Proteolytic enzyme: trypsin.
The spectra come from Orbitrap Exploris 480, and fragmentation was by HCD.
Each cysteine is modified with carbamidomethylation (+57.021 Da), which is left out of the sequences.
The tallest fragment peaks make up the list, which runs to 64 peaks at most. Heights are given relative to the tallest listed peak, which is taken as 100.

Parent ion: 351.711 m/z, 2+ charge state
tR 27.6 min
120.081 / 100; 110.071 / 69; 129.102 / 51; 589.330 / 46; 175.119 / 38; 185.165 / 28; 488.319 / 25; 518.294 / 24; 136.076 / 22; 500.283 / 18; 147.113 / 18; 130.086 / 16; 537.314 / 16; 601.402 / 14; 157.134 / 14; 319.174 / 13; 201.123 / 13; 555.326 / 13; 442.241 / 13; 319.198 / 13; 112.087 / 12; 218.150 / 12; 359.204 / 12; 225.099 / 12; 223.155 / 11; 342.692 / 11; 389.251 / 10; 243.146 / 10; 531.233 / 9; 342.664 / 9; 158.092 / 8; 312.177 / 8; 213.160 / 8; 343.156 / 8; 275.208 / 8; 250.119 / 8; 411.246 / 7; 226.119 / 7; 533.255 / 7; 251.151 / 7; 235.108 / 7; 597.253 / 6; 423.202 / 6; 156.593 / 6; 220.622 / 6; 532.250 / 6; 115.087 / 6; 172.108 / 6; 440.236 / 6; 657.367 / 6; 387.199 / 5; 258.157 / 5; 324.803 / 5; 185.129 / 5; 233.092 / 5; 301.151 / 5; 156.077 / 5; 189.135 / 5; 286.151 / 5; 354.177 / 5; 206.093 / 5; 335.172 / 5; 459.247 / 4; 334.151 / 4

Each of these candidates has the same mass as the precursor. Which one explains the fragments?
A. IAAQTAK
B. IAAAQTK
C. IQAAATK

Choice A (IAAQTAK). Number of matched b and y ions: 6 for A, 4 for B and 3 for C.

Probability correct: 0.95
Marked peaks:
y1	147.113
y2	218.150
y3	319.198
y5	518.294
y6	589.330
b2	185.129
y1-H2O	129.102
y1-NH3	130.086
y2-NH3	201.123
y5-H2O	500.283
a2	157.134
internal AQT	301.151